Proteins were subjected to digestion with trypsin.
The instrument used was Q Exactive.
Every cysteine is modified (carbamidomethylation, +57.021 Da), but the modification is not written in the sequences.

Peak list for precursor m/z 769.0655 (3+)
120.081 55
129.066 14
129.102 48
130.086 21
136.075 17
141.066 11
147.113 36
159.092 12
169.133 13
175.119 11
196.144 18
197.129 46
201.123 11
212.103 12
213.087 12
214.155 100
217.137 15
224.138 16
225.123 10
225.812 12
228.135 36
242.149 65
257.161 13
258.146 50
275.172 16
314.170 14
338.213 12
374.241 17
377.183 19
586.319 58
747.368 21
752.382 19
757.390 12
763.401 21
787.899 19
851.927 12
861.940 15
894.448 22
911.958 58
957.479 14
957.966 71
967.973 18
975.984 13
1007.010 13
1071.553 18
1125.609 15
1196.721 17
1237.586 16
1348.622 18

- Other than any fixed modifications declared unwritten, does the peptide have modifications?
  No, there is none to report.

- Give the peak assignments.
  120.081 imm(F); 129.102 y1-H2O; 130.086 y1-NH3; 147.113 y1; 213.087 internal PD; 214.155 a2; 224.138 b2-H2O; 225.123 b2-NH3; 228.135 internal VQ; 242.149 b2; 257.161 y2-H2O; 258.146 y2-NH3; 275.172 y2; 338.213 b3-NH3; 374.241 y3; 377.183 internal QTF; 586.319 y5; 752.382 y12²⁺; 763.401 parent-NH3³⁺; 787.899 y13²⁺; 851.927 b14-NH3²⁺; 911.958 y15²⁺; 957.479 b16-H2O²⁺; 957.966 b16-NH3²⁺; 975.984 y16²⁺; 1007.010 b17-H2O²⁺

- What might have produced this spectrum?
  QLLQTFAQEFDRLEPDVQK (near certain)

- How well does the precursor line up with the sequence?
  The m/z should be 769.0656 in theory, so the error is -0.1 ppm.